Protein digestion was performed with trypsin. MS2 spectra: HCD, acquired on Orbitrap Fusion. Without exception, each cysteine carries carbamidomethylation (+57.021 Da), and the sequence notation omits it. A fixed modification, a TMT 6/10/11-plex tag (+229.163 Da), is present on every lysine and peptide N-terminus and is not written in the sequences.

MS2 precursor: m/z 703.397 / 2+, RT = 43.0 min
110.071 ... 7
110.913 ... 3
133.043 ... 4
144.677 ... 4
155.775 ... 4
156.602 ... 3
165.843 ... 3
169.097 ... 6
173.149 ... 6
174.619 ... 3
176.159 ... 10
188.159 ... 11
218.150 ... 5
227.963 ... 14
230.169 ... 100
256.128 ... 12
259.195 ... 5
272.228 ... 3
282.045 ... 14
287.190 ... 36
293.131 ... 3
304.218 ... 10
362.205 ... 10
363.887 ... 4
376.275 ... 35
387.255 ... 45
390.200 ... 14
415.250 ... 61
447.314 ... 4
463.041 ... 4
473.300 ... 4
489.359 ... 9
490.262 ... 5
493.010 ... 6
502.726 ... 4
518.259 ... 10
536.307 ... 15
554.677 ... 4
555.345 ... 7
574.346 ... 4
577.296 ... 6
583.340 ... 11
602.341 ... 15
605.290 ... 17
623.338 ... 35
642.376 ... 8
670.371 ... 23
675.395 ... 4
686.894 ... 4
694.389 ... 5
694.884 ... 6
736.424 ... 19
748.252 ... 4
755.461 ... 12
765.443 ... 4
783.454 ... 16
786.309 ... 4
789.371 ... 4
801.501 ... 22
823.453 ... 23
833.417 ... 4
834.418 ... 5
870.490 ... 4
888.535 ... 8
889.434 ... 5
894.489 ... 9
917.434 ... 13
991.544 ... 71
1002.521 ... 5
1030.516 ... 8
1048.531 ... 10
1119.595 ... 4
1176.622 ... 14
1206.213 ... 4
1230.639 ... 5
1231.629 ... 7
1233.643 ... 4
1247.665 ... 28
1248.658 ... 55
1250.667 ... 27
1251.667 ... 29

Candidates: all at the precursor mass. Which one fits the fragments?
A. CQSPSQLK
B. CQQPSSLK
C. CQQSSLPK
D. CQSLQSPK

Answer: A
b and y ions matched to peaks: 10 for A, 7 for B, 5 for C and 7 for D.

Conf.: high, 99%
Fragment assignments: 133.043: imm. C(cam), 230.169: tag ion, 362.205: a1, 376.275: y1, 390.200: b1, 489.359: y2, 490.262: a2, 518.259: b2, 577.296: a3, 605.290: b3, 694.389: p-H2O^2+, 694.884: p-NH3^2+, 789.371: b5, 801.501: y5, 888.535: y6, 889.434: a6, 917.434: b6, 1002.521: a7, 1030.516: b7